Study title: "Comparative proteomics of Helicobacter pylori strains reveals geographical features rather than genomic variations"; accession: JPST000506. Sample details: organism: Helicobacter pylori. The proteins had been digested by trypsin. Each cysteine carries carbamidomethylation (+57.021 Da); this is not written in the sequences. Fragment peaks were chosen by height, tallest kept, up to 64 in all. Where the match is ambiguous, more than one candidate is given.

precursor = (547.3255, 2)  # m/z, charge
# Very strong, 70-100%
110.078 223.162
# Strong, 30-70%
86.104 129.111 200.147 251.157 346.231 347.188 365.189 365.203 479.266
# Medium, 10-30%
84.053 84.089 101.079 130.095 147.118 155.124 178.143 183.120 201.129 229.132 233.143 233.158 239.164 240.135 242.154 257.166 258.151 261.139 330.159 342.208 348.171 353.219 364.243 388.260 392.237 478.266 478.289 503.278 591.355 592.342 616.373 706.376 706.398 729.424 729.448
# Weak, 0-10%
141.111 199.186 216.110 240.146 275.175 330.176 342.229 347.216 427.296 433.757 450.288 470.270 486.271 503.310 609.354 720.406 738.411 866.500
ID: NIHIIDLQK
Posterior probability: 99%
Modified residues: none | Elemental formula: C49H84N14O14 | Theoretical neutral mass: 1092.6291 Da | Bond coverage: 6 of 8 | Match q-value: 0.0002 | Protein match: Small ribosomal subunit protein uS2 (rpsB, P56009) | Measured neutral mass: 1092.636 Da | Residues whose order the peaks leave open: N1-I2, Q8-K9
Peak assignments:
mz,ion
347.19,b3-H2O
365.19,b3
616.37,y5
706.40,b6
388.26,y3
729.45,y6
348.17,b3-NH3
503.28,y4
591.36,b5
866.50,y7
275.18,y2
433.76,y7 2+